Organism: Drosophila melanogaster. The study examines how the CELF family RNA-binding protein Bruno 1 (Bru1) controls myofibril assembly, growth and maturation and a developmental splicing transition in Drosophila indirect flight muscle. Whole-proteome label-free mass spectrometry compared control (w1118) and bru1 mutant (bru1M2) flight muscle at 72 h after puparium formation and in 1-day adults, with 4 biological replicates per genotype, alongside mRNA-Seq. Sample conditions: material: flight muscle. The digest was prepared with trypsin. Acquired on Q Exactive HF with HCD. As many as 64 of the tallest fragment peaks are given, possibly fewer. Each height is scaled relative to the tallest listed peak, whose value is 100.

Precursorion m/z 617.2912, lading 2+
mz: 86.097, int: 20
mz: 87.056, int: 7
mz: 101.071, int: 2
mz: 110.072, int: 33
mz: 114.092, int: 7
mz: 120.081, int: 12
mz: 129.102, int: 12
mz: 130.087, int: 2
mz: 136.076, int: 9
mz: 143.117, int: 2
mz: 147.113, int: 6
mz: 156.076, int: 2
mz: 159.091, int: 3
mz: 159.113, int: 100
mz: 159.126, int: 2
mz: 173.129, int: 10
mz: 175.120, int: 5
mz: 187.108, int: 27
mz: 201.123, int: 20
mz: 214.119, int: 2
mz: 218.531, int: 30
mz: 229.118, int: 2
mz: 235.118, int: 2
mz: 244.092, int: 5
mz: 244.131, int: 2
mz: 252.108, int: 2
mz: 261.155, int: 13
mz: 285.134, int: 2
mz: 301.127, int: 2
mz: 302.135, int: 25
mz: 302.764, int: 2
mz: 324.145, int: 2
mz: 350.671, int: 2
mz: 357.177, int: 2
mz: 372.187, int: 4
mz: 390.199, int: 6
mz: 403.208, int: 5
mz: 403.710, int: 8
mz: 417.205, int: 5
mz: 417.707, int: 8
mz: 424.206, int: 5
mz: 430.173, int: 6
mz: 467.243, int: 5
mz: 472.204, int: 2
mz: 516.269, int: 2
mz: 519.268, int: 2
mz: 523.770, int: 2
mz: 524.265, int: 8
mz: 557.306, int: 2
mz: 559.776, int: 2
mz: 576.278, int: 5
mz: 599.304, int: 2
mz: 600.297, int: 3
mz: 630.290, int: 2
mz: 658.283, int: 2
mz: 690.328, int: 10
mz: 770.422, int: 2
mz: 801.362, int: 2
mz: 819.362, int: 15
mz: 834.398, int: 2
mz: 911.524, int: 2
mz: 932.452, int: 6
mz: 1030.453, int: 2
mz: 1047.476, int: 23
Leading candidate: SVDIENWENK (confident)
PTMs: none | Chemical formula: C53H80N14O20 | Calculated monoisotopic mass: 1232.5673 Da | Cleavages seen: 7 of 9 | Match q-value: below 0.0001 | Residues whose order the peaks leave open: S1-V2, E5-N6
Ions assigned:
- imm(L/I), 86.097
- imm(N), 87.056
- y(1)-H2O, 129.102
- y(1)-NH3, 130.087
- y(1), 147.113
- imm(W), 159.091
- a(2), 159.113
- b(2), 187.108
- int(DI-CO), 201.123
- int(DI), 229.118
- int(EN), 244.092
- y(2)-NH3, 244.131
- y(2), 261.155
- int(NW), 301.127
- b(3), 302.135
- int(IEN), 357.177
- y(3)-H2O, 372.187
- y(3), 390.199
- int(ENW), 430.173
- int(DIEN), 472.204
- y(4), 576.278
- y(6), 819.362
- y(7), 932.452
- y(8)-NH3, 1030.453
- y(8), 1047.476